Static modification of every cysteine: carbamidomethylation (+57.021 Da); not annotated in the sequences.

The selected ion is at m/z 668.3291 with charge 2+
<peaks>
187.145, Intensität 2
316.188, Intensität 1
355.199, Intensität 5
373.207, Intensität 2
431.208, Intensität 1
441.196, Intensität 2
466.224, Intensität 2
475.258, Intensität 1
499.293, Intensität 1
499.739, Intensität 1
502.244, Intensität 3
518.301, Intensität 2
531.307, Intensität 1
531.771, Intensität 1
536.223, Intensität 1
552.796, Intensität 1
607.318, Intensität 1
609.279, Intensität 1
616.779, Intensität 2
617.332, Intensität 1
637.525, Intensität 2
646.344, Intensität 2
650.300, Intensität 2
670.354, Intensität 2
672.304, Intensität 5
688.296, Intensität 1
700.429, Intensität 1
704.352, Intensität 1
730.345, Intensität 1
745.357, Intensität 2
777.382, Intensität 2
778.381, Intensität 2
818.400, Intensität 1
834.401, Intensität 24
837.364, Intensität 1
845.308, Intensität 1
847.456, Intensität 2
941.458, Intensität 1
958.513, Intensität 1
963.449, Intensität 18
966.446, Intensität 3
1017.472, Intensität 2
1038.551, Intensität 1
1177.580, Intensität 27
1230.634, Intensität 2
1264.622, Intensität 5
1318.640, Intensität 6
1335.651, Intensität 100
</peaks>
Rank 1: ASK(+86.04)EGMEAAVEK (90%)
Modifications: hydroxyisobutyrylation on K3
Formula: C55H94N14O22S
Bonds covered: 6 of 11
Source protein: 5'-3' exoribonuclease 2 (Xrn2, Q9DBR1)
Precursor neutral mass: 1334.644 Da
Peak assignments: {"646.344": "y6", "777.382": "y7", "834.401": "y8", "963.449": "y9", "1177.580": "y10", "1264.622": "y11", "373.207": "b3", "502.244": "b4", "499.293": "y5-H2O", "355.199": "b3-H2O", "672.304": "b6-H2O", "1335.651": "prec"}

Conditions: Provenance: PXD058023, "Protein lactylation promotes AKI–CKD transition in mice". In terms of species, the sample is from Mus musculus. Experimental condition: material: kidney. enzyme=trypsin. The data come from timsTOF Pro. Processing: isotope clusters collapsed and converted to charge 1; other peaks left as measured.